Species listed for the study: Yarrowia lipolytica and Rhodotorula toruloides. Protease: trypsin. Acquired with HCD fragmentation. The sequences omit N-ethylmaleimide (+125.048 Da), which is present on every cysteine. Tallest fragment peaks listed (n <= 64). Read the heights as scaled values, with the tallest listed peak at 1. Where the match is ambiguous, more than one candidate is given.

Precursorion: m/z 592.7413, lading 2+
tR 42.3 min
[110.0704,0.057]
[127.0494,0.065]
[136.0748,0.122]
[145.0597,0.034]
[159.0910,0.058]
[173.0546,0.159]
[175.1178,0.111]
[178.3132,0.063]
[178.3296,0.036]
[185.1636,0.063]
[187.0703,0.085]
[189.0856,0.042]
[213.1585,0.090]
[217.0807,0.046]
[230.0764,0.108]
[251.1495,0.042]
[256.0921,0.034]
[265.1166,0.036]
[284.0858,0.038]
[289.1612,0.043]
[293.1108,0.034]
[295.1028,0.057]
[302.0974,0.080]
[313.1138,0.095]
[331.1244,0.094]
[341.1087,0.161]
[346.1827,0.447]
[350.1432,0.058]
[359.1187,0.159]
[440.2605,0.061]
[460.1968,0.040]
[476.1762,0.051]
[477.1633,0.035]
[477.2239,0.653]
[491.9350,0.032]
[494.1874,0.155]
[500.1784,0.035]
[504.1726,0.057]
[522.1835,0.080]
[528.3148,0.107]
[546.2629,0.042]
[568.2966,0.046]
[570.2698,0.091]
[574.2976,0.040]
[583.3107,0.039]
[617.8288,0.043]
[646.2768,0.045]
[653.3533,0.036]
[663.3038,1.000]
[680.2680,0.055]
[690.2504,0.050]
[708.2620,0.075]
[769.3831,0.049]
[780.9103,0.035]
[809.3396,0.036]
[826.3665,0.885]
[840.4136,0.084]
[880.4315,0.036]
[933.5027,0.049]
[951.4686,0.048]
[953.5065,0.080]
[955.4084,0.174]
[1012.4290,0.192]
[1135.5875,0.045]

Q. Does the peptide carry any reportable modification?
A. No.

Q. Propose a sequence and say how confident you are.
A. GDGEYWMGNR
Probability: 0.99

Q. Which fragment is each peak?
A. {"y5": 663.3038, "y6": 826.3665, "y4": 477.2239, "y3": 346.1827, "y8": 1012.4290, "y7": 955.4084, "b4-H2O": 341.1087, "b2": 173.0546, "b4": 359.1187, "a5": 494.1874, "imm. Y": 136.0748, "y1": 175.1178, "b3": 230.0764, "a4": 331.1244, "internal GE": 187.0703, "internal DGE": 302.0974, "b5": 522.1835, "b6": 708.2620, "imm. W": 159.0910, "b5-H2O": 504.1726, "a6": 680.2680, "b6-H2O": 690.2504, "y5-NH3": 646.2768, "y2": 289.1612, "y4-NH3": 460.1968, "internal DGE-H2O": 284.0858, "y6-NH3": 809.3396, "internal EY-CO": 265.1166, "a2": 145.0597, "internal EY": 293.1108}
Probable second peptide in the scan: SESPAAVALATDSHPPAR (3+), giving b2 217.0807, y4 440.2605, y8 880.4315, y9 951.4686, y11 1135.5875